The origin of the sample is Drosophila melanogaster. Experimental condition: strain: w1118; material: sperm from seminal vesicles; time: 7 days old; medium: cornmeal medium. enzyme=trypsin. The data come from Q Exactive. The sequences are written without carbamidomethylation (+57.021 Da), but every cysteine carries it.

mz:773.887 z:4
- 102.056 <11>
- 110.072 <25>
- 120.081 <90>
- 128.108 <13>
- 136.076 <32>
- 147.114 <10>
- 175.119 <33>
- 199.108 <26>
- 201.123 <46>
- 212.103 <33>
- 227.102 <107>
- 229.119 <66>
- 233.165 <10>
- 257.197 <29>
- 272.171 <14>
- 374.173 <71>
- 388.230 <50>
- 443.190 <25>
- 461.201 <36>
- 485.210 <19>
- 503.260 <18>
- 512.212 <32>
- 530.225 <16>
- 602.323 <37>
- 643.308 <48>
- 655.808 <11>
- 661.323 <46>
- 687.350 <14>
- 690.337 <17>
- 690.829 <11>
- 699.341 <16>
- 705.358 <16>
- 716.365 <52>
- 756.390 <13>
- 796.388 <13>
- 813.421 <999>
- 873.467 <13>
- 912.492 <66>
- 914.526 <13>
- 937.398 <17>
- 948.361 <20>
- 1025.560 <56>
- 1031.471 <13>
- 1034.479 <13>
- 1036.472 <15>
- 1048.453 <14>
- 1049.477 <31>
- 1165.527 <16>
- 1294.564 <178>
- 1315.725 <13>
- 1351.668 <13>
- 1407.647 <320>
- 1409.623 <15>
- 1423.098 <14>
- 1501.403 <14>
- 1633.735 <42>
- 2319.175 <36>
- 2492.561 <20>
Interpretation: VEEFRYPEDEIPEFSSILVPNVDNVR
Estimated probability: 99%
Other possibilities: n/a
Theoretical neutral mass: 3091.5138 Da; Intensity explained: 83%; Backbone bonds with an ion: 14 of 25; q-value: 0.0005; Neutral mass: 3091.519 Da; Residues whose order the peaks leave open: V1-E2, E3-R5, Y6-D9, P12-E13, F14-I17, N24-V25
Ion assignments: 102.056 = imm E; 120.081 = imm F; 136.076 = imm Y; 175.119 = y1+; 199.108 = int PE-CO; 201.123 = a2+; 212.103 = int PN; 227.102 = int PE; 229.119 = b2+; 374.173 = int PEF; 388.230 = y3+; 443.190 = int NVDN; 461.201 = int PEFS; 503.260 = y4+; 602.323 = y5+; 643.308 = b5-H2O+; 661.323 = b5+; 699.341 = y6-NH3+; 716.365 = y6+; 796.388 = y7-NH3+; 813.421 = y7+; 912.492 = y8+; 1025.560 = y9+; 1034.479 = b17++; 1165.527 = b9+; 1294.564 = b10+; 1407.647 = b11+; 1633.735 = b13+